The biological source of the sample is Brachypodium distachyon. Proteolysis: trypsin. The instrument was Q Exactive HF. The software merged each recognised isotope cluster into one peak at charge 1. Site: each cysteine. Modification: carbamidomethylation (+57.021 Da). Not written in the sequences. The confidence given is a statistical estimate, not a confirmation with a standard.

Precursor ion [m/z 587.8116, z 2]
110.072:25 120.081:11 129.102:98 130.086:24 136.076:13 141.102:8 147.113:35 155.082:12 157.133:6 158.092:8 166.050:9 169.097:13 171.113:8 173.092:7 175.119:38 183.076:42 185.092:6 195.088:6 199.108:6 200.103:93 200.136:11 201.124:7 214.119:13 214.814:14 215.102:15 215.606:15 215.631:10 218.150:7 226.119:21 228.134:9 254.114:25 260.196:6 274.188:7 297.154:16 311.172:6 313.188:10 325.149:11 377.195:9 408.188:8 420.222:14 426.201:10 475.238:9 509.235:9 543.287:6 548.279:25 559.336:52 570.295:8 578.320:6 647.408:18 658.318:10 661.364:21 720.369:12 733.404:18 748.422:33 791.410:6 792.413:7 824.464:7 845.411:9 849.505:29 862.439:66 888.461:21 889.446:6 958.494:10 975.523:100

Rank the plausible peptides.
AQLNSLQSGTR [almost certain, 99%]

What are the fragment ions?
175.119: y1
420.222: y4
548.279: y5
661.364: y6
862.439: y8
975.523: y9
200.103: b2
313.188: b3
158.092: y1-NH3
845.411: y8-NH3
958.494: y9-NH3
543.287: y10-H2O(2+)
183.076: b2-NH3

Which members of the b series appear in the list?
b2 and b3.